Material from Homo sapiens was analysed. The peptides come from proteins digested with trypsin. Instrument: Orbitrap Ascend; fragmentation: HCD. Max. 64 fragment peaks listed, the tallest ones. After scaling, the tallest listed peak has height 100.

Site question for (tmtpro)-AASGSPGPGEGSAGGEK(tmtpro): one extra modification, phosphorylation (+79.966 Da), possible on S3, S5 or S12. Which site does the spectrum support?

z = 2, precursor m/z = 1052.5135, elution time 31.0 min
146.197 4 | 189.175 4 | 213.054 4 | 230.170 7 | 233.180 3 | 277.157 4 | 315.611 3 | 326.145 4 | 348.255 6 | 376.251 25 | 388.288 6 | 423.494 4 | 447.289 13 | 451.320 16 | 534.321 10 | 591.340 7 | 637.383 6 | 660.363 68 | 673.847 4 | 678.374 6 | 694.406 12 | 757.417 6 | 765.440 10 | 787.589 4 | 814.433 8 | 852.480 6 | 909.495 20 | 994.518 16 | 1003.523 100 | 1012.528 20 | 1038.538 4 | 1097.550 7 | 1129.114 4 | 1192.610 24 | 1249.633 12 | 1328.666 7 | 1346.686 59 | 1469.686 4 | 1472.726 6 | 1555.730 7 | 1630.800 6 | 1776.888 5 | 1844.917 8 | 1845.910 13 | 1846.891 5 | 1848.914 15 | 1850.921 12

For b(3)+ at 534.321 and b(4)+ at 591.340, S5 gives a match and placement on S3 gives none. Evidence: y(7)+ at 909.495, y(10)+ at 1192.610 and y(12)+ at 1346.686. Fits S5. Does not fit S12. (tmtpro)-AASGS(ph)PGPGEGSAGGEK(tmtpro), modified at S5.

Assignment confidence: confident, 99%
Fragment matches: 348.26: a(1)+, 376.25: b(1)+, 447.29: b(2)+, 451.32: y(1)+, 534.32: b(3)+, 591.34: b(4)+, 637.38: y(3)+, 660.36: b(5)-H3PO4+, 673.85: y(12)++, 694.41: y(4)+, 757.42: b(6)-H3PO4+, 765.44: y(5)+, 814.43: b(7)-H3PO4+, 852.48: y(6)+, 909.50: y(7)+, 1003.52: parent-H3PO4++, 1038.54: y(8)+, 1097.55: b(10)-H3PO4+, 1192.61: y(10)+, 1249.63: y(11)+, 1328.67: y(12)-H2O+, 1346.69: y(12)+, 1472.73: y(14)-H3PO4+, 1555.73: b(16)-H3PO4+, 1630.80: y(16)-H3PO4+